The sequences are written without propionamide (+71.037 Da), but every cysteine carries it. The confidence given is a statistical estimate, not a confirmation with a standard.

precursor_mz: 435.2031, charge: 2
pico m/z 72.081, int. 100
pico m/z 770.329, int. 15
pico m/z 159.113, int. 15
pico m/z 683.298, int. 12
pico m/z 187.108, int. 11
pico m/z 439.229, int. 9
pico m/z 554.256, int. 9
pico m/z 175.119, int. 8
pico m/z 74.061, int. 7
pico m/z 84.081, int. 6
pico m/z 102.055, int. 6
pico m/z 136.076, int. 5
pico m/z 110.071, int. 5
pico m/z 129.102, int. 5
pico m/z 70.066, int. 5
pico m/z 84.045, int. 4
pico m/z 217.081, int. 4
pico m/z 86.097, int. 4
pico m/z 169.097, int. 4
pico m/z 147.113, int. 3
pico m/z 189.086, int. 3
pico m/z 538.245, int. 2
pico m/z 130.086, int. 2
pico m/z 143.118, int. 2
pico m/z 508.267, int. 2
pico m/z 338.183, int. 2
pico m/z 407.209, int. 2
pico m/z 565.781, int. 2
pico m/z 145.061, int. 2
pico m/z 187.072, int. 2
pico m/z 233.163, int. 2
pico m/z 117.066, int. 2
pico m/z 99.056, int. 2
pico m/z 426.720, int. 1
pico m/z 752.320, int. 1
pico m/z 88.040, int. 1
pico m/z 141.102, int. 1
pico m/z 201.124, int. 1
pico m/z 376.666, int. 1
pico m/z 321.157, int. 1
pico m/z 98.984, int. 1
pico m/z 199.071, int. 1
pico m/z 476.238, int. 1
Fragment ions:
175.119: y1
338.183: y2
439.229: y3
554.256: y4
683.298: y5
770.329: y6
187.108: b2
321.157: y2-NH3
752.320: y6-H2O
376.666: y6-H2O++
169.097: b2-H2O
159.113: a2
189.086: int SE-CO
199.071: int SE-H2O
217.081: int SE
72.081: immonium V
74.061: immonium T
84.045: immonium E-H2O
88.040: immonium D
102.055: immonium E
136.076: immonium Y
Likeliest peptide: VSEDTYR, probability 99%
Theoretical neutral mass: 868.3927 Da | Error: -1.2 ppm | Share of listed intensity explained: 80% | Bond coverage: 6 of 6 | Protein: Carnitine O-acetyltransferase (CRAT, Q08DN5) | Order taken from the database: none

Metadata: This one is from Bos taurus. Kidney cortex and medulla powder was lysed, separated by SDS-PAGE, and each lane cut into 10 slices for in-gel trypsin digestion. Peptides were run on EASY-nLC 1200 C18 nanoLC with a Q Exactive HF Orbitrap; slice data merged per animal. Sample conditions: strain: German Holstein; material: kidney cortex and medulla; medium: total mixed ration, 15% crude protein. Proteins were digested with trypsin. Acquired on Q Exactive HF.